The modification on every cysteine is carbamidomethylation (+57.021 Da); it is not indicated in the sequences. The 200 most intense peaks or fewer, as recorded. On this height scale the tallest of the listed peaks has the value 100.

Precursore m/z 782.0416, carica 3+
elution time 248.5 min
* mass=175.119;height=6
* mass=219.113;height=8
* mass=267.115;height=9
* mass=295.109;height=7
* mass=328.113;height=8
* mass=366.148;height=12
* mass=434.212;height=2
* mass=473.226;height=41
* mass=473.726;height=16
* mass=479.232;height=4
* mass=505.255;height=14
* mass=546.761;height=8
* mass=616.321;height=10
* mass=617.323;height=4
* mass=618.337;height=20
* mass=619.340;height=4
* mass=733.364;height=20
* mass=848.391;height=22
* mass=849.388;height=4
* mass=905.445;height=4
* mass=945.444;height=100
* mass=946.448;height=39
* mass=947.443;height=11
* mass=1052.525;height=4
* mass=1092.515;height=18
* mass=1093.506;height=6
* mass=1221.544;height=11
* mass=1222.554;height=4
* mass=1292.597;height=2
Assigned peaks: 945.444 y8, 473.226 y8(2+), 946.448 y8+i, 848.391 y7, 733.364 y6, 618.337 y5, 1092.515 y9, 473.726 y8(2+)+i, 505.255 y4, 366.148 b3, 947.443 y8+2i, 1221.544 y10, 267.115 a2, 546.761 y9(2+), 328.113 int. PDD, 219.113 int. FA, 295.109 b2, 175.119 y1, 1222.554 y10+i, 905.445 b8, 1052.525 b9, 849.388 y7+i, 619.340 y5+i, 479.232 b4, 1292.597 y11, 434.212 y3
First choice: YMALLQANFAEFPDDLAQMR
Match confidence: 99%
Modified residues: none
Theoretical neutral mass: 2343.1028 Da
Precursor mass error: +0.1 ppm
Intensity explained: 95%
Bonds covered: 14 of 19
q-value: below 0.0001
From protein: 2-oxoadipate dioxygenase/decarboxylase (hglS, Q88CC1)
Location: 333-352
Order taken from the database: Y1-M2, L5-N8, Q18-M19

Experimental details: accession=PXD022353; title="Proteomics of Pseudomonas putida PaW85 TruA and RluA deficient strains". Sample organism: Pseudomonas putida KT2440. The sample: strain: PaW85 (KT2440 isogenic); material: whole cells; genotype: wild type; medium: M9 glucose + casamino acids; time: mid-log phase. The enzyme used for digestion was trypsin. Instrument: LTQ Orbitrap XL.